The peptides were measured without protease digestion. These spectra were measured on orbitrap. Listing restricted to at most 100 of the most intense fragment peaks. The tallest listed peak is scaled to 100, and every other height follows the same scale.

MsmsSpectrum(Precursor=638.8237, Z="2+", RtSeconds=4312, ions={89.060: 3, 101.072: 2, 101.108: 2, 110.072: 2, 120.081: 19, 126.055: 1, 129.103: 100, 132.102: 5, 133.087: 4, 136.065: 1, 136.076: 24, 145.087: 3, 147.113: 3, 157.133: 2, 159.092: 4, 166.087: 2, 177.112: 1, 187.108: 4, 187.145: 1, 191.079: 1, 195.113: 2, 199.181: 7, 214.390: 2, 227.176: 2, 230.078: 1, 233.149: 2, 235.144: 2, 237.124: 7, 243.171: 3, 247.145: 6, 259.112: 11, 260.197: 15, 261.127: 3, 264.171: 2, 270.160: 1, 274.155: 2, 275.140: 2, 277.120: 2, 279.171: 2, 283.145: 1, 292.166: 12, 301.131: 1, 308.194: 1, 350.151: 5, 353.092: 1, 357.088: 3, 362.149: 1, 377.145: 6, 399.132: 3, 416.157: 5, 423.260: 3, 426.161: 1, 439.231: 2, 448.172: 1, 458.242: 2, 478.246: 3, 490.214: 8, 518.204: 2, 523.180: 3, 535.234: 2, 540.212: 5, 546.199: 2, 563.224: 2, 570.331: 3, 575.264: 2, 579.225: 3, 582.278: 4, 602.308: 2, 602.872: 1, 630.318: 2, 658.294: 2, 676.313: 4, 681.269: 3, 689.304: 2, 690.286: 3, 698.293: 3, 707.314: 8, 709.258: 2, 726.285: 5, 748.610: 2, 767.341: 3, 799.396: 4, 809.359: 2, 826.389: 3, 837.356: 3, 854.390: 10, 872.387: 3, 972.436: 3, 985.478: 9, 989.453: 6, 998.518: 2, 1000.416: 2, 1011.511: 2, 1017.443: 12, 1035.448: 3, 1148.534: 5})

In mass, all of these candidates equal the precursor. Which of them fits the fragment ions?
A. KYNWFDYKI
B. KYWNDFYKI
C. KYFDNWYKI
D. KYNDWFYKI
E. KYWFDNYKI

It's B: KYWNDFYKI.

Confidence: 99%
Labelled peaks:
mz,ion
101.108,a1
120.081,F immonium
132.102,y1
136.076,Y immonium
159.092,W immonium
243.171,y2-NH3
260.197,y2
264.171,a2
274.155,b2-H2O
275.140,b2-NH3
292.166,b2
377.145,internal-NDF
416.157,internal-WND
423.260,y3
478.246,b3
540.212,internal-NDFY
563.224,internal-WNDF
570.331,y4
575.264,b4-NH3
630.318,precursor-NH3++
689.304,b5-H2O
690.286,b5-NH3
707.314,b5
799.396,y6
826.389,a6
837.356,b6-NH3
854.390,b6
985.478,y7
989.453,a7
1000.416,b7-NH3
1017.443,b7
1148.534,y8